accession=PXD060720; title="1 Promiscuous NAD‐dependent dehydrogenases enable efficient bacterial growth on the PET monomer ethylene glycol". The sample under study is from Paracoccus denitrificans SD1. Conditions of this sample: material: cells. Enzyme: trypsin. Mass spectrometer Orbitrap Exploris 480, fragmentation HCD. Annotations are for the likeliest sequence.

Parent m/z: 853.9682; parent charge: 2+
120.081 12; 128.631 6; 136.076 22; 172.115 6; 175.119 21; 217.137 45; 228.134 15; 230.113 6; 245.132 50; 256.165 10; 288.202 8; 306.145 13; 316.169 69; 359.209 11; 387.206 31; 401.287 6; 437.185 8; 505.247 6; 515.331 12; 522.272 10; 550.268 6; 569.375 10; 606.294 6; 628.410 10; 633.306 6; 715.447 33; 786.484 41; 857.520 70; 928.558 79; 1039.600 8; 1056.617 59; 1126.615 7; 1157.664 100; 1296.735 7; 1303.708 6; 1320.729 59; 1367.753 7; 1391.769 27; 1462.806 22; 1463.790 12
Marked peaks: y11 at 1157.664, y9 at 928.558, y8 at 857.520, b3 at 316.169, y10 at 1056.617, y12 at 1320.729, b2 at 245.132, a2 at 217.137, y7 at 786.484, y6 at 715.447, b4 at 387.206, y13 at 1391.769, Y immonium at 136.076, y14 at 1462.806, y1 at 175.119, internal-LN at 228.134, internal-AAY at 306.145, y4 at 515.331, a4 at 359.209, a5 at 522.272, internal-LAA at 256.165, y5 at 628.410, y2 at 288.202, b6-H2O at 633.306, b5 at 550.268, y3 at 401.287, y12-NH3 at 1303.708, internal-TQ at 230.113
Plausible peptides:
- MLAAYTQAAASLNLLR, 99%
PTMs: none
Formula: C75H127N21O22S
Matched intensity: 90%
Backbone bonds with an ion: 14 of 15
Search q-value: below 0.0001
Precursor neutral mass: 1705.922 Da
Residues whose order the peaks leave open: M1-L2